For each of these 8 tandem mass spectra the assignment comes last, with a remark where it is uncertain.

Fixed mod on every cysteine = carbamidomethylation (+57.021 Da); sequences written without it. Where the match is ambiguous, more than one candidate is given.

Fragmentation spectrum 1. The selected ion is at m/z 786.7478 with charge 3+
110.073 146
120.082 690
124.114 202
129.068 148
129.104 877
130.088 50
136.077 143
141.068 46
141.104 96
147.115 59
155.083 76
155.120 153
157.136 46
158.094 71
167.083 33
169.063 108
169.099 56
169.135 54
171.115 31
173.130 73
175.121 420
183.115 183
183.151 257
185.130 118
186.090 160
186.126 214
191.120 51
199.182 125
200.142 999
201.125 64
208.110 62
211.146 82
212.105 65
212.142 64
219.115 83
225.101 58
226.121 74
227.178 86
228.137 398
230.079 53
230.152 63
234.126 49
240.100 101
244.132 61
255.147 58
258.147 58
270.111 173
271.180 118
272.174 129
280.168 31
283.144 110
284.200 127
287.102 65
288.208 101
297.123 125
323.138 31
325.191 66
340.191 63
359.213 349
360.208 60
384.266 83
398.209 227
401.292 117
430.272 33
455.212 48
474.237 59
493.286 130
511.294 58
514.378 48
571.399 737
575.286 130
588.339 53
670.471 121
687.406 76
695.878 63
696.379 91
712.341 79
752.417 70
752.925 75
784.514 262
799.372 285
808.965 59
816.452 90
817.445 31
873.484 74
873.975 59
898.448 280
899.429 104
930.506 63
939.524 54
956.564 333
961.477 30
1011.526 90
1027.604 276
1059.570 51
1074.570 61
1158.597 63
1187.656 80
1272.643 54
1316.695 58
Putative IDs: not identified

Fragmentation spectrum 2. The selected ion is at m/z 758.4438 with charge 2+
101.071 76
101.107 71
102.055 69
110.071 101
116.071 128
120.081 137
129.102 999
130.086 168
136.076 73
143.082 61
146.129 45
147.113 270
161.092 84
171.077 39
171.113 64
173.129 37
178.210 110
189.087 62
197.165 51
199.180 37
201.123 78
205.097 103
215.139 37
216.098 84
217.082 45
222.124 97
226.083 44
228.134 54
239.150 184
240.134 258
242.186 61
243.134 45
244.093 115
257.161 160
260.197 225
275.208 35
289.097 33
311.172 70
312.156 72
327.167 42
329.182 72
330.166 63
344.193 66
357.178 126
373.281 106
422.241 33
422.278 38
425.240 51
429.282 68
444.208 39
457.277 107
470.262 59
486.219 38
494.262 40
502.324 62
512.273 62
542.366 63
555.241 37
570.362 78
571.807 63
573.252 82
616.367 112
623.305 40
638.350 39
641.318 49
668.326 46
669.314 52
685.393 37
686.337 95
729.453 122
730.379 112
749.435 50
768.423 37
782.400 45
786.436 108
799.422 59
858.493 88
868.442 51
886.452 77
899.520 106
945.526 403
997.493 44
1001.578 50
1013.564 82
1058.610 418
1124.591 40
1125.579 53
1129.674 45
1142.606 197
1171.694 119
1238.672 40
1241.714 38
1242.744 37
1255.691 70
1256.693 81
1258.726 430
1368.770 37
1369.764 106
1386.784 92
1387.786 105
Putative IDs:
1. KQSILSELNQ[Deamidated]LLK at M+1 | 98%
Backbone bonds with an ion: 12 of 12
Peaks accounted for: {"129.102": "y1-H2O", "1258.726": "y11", "1058.610": "y9", "945.526": "y8", "147.113": "y1", "240.134": "b2-NH3", "260.197": "y2", "1142.606": "b10", "239.150": "b2-H2O", "130.086": "y1-NH3", "257.161": "b2", "357.178": "int(ELN)", "729.453": "y6", "1171.694": "y10", "244.093": "int(NQ[Deamidated])", "616.367": "y5", "786.436": "b7", "457.277": "b4", "373.281": "y3", "899.520": "b8", "1369.764": "y12-NH3", "1387.786": "y12 13C", "1386.784": "y12", "858.493": "y7", "216.098": "int(QS)", "1013.564": "b9", "1256.693": "b11 13C", "570.362": "b5", "201.123": "int(SI)", "101.071": "imm Q", "312.156": "int(LSE-H2O)", "329.182": "int(QSI)", "101.107": "a1", "1255.691": "b11", "311.172": "int(QSI-H2O)", "102.055": "imm E", "429.282": "a4", "344.193": "b3", "330.166": "int(LSE)", "542.366": "a5", "571.807": "b10++", "189.087": "int(SE-CO)", "502.324": "y4", "242.186": "y2-H2O", "470.262": "int(LNQ[Deamidated]L)", "228.134": "int(LN)", "1125.579": "b10-NH3", "749.435": "precursor-NH3++", "217.082": "int(SE)", "243.134": "int(EL)", "327.167": "b3-NH3", "1238.672": "b11-NH3", "1124.591": "b10-H2O", "444.208": "int(SELN)", "486.219": "int(ELNQ[Deamidated])", "1368.770": "b12", "215.139": "int(EL-CO)", "768.423": "b7-H2O", "173.129": "int(SI-CO)"}

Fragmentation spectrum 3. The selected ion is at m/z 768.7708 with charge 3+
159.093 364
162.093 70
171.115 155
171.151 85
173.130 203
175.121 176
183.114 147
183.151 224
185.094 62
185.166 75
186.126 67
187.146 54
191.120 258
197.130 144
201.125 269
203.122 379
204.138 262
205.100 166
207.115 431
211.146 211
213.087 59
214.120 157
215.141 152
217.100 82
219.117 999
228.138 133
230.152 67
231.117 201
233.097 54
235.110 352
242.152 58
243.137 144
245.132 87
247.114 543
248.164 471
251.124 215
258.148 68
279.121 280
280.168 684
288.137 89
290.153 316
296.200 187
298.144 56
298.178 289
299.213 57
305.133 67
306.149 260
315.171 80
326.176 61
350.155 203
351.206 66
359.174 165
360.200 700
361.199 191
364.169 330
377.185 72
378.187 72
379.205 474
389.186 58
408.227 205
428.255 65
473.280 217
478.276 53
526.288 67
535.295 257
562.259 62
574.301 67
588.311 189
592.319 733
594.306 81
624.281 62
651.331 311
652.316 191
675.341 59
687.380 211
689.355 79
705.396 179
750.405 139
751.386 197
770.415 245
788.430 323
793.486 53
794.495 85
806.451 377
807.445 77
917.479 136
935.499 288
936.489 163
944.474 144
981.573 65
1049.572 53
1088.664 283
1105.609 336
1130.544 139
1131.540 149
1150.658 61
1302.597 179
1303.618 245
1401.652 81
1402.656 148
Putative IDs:
1. M[Oxidation]VLLDVTPLSLGIETLGGVMTK at M+1 | 99%
Backbone bonds with an ion: 15 of 21
Peaks accounted for: {"219.117": "a2", "592.319": "y6", "360.200": "b3", "280.168": "int(VTP-H2O)", "247.114": "b2", "379.205": "y3", "248.164": "y2", "806.451": "y8", "1105.609": "y11", "788.430": "b7", "298.178": "int(VTP)", "935.499": "y9", "535.295": "y5", "770.415": "b7-H2O", "473.280": "b4", "687.380": "b6", "361.199": "y3-H2O", "588.311": "b5", "296.200": "b3-CH4SO", "705.396": "y7", "936.489": "y9 13C", "214.120": "int(GGV)", "183.114": "b2-CH4SO", "917.479": "y9-H2O", "228.138": "int(LGG)", "288.137": "int(GVM)", "807.445": "y8 13C", "258.148": "int(SLG)", "230.152": "y2-H2O", "574.301": "y6-H2O", "389.186": "int(GVMT)", "478.276": "y4"}

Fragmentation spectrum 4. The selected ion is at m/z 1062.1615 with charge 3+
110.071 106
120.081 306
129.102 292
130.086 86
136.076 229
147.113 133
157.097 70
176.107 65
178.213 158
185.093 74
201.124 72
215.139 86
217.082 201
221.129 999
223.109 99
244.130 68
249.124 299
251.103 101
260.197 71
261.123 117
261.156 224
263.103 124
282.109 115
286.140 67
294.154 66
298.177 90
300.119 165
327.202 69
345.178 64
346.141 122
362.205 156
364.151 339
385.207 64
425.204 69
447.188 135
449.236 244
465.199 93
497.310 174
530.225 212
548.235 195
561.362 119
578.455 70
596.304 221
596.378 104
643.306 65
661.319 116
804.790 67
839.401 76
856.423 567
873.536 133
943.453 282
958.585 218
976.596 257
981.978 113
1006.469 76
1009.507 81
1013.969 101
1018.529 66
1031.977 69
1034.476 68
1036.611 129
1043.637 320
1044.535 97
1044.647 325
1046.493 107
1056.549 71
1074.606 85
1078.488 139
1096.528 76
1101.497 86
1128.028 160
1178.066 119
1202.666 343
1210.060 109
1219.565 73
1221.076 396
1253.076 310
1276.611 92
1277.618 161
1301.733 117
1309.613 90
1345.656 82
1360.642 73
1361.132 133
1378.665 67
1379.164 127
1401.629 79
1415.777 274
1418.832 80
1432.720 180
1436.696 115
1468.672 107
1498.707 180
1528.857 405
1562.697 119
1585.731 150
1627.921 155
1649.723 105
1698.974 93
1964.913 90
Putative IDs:
1. TFDTTISYVEGM[Oxidation]QFDRGYLSPYFSTNK at M+1 | 99%
Backbone bonds with an ion: 18 of 26
Peaks accounted for: {"221.129": "a2", "856.423": "y7", "1221.076": "y21-CH4SO++", "364.151": "b3", "1253.076": "y21++", "120.081": "imm F", "249.124": "b2", "129.102": "y1-H2O", "943.453": "y8", "449.236": "y4", "136.076": "imm Y", "261.156": "y2", "596.304": "y5", "217.082": "int(DT)", "548.235": "b5-H2O", "1432.720": "y12", "1277.618": "y22-CH4SO++", "1128.028": "y19++", "362.205": "y3", "1078.488": "y18++", "447.188": "b4-H2O", "147.113": "y1", "263.103": "int(FD)", "346.141": "b3-H2O", "261.123": "int(PY)", "661.319": "b6-H2O", "981.978": "y17-CH4SO++", "1046.493": "y18-CH4SO++", "1013.969": "y17++", "251.103": "int(SY)", "223.109": "int(SY-CO)", "465.199": "b4", "1276.611": "y11", "298.177": "int(LSP)", "1309.613": "y22++", "215.139": "int(TI)", "130.086": "y1-NH3", "839.401": "y7-NH3", "185.093": "int(SP)", "201.124": "int(IS)", "1056.549": "y9", "157.097": "int(SP-CO)", "244.130": "y2-NH3", "286.140": "int(VEG)", "345.178": "y3-NH3"}

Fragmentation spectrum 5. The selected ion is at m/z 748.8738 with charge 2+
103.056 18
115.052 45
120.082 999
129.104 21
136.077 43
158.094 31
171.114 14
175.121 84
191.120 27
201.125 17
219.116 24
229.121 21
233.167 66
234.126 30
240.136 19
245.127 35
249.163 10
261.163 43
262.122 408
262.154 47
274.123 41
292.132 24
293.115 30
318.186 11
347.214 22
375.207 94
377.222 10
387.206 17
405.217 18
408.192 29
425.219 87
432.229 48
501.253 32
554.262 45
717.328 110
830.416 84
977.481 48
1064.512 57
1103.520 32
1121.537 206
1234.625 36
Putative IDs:
1. [Acetyl]-AFLGSFLYEYSR at M+2 | 99%
Backbone bonds with an ion: 10 of 11
Peaks accounted for: {"120.082": "imm F", "1121.537": "y9", "717.328": "y5", "425.219": "y3", "830.416": "y6", "175.121": "y1", "233.167": "int(FL-CO)", "1064.512": "y8", "977.481": "y7", "262.154": "y2", "554.262": "y4", "261.163": "int(FL)", "136.077": "imm Y", "274.123": "int(GSF-H2O)", "1234.625": "y10", "245.127": "y2-NH3", "1103.520": "y9-H2O", "158.094": "y1-NH3", "293.115": "int(YE)", "408.192": "y3-NH3", "292.132": "int(GSF)", "405.217": "int(FLGS)", "171.114": "int(LG)", "318.186": "int(FLG)"}

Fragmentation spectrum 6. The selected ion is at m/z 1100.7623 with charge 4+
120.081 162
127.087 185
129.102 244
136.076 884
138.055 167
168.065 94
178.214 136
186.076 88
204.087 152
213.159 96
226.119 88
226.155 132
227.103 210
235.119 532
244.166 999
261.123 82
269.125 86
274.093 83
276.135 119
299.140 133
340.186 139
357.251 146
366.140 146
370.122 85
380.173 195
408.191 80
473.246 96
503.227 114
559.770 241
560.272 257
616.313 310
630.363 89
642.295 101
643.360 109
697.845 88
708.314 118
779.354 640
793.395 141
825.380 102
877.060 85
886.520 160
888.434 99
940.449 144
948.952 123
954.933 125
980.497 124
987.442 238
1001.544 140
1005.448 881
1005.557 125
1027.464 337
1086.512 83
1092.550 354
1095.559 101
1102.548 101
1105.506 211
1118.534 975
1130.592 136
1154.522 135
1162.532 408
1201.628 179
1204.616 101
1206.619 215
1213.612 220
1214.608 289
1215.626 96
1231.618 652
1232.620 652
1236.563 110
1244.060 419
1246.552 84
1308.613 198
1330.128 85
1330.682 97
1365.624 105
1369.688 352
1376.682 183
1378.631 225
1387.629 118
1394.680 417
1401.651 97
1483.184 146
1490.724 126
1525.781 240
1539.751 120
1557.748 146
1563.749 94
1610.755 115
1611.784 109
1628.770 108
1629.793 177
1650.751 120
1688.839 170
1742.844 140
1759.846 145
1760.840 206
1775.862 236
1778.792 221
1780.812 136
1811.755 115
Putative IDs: no confident match

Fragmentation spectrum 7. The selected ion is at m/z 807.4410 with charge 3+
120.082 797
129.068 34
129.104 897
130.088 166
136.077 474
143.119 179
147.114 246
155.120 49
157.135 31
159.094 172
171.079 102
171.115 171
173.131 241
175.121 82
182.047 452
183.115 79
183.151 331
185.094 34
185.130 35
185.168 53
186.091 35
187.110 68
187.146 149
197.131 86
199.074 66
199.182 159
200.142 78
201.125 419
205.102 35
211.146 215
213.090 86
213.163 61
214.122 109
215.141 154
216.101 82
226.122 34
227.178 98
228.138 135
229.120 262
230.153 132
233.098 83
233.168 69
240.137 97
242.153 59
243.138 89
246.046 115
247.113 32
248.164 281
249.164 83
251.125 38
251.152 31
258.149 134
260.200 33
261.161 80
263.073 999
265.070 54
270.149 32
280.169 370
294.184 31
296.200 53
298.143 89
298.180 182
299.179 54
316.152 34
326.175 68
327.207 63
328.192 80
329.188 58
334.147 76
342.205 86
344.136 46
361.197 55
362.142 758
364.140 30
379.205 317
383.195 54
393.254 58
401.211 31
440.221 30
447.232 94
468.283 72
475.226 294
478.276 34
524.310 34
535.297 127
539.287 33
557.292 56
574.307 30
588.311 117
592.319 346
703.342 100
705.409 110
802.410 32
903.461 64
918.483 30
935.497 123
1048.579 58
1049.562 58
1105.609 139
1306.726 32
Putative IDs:
1. DM[Oxidation]VLLDVTPLSLGIETLGGVMTK at M+2 | 99%
Backbone bonds with an ion: 17 of 22
Peaks accounted for: {"263.073": "b2", "129.104": "y1-H2O", "362.142": "b3", "280.169": "int(VTP-H2O)", "592.319": "y6", "379.205": "y3", "475.226": "b4", "248.164": "y2", "147.114": "y1", "298.180": "int(VTP)", "130.088": "y1-NH3", "1105.609": "y11", "228.138": "int(LGG)", "258.149": "int(SLG)", "230.153": "y2-H2O", "535.297": "y5", "935.497": "y9", "588.311": "b5", "705.409": "y7", "214.122": "int(GGV)", "703.342": "b6", "240.137": "int(SLG-H2O)", "447.232": "a4", "298.143": "b3-CH4SO", "342.205": "int(LLD)", "249.164": "y2 13C", "328.192": "int(LDV)", "334.147": "a3", "468.283": "int(PLSLG)", "199.074": "b2-CH4SO", "903.461": "b8", "327.207": "int(LGGV)", "329.188": "int(TLGG)", "1048.579": "y10", "361.197": "y3-H2O", "299.179": "int(VTP) 13C", "478.276": "y4", "316.152": "int(DVT)", "524.310": "b5-CH4SO", "802.410": "b7", "1306.726": "b13-CH4SO", "401.211": "int(GIET)", "574.307": "y6-H2O"}

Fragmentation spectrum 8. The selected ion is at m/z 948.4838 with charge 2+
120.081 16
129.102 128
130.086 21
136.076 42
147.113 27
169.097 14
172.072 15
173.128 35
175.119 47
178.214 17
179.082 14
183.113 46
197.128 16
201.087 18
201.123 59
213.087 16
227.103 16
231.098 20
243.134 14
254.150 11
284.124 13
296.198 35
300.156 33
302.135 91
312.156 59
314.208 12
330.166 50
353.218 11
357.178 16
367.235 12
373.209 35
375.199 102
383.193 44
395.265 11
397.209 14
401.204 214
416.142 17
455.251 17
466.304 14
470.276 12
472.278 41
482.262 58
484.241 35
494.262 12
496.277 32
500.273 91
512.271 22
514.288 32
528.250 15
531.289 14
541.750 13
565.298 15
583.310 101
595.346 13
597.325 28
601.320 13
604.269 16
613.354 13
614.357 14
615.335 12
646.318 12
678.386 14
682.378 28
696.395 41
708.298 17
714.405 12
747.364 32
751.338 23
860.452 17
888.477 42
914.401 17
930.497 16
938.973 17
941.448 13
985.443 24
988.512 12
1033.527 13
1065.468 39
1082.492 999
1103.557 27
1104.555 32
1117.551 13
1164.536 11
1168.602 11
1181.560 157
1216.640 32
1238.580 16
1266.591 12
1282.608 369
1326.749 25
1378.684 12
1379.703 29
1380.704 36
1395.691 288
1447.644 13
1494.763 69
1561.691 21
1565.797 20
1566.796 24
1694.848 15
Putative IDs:
1. VTEAVITVPAYFNDAQ[Deamidated]R at M+1 | 90%
2. VTEAVITVPAYFN[Deamidated]DAQR at M+1 | 5%
Too few site-determining ions to place the modification firmly.
Backbone bonds with an ion: 13 of 16
Peaks accounted for (top candidate): {"1082.492": "y9", "1282.608": "y11", "1395.691": "y12", "401.204": "b4", "1181.560": "y10", "375.199": "y3", "302.135": "int(TEA)", "500.273": "b5", "1494.763": "y13", "201.123": "b2", "312.156": "b3-H2O", "482.262": "b5-H2O", "330.166": "b3", "175.119": "y1", "183.113": "b2-H2O", "383.193": "b4-H2O", "136.076": "imm Y", "472.278": "a5", "696.395": "b7-H2O", "1065.468": "y9-NH3", "296.198": "int(VIT-H2O)", "173.128": "a2", "373.209": "a4", "300.156": "int(EAV)", "1566.796": "y14 13C", "985.443": "y8", "751.338": "y6", "231.098": "int(TE)", "1565.797": "y14", "201.087": "int(EA)", "708.298": "int(PAYFND)", "938.973": "precursor-H2O++", "914.401": "y7", "120.081": "imm F", "197.128": "int(VP)", "213.087": "int(TE-H2O)", "604.269": "y5", "1694.848": "y15", "169.097": "int(PA)", "614.357": "b6 13C", "284.124": "int(TEA-H2O)", "541.750": "y9++", "613.354": "b6", "595.346": "b6-H2O", "714.405": "b7", "314.208": "int(VIT)", "1164.536": "y10-NH3"}

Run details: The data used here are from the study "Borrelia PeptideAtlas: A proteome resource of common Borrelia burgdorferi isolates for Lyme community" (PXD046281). Sample source (organism): Borreliella burgdorferi.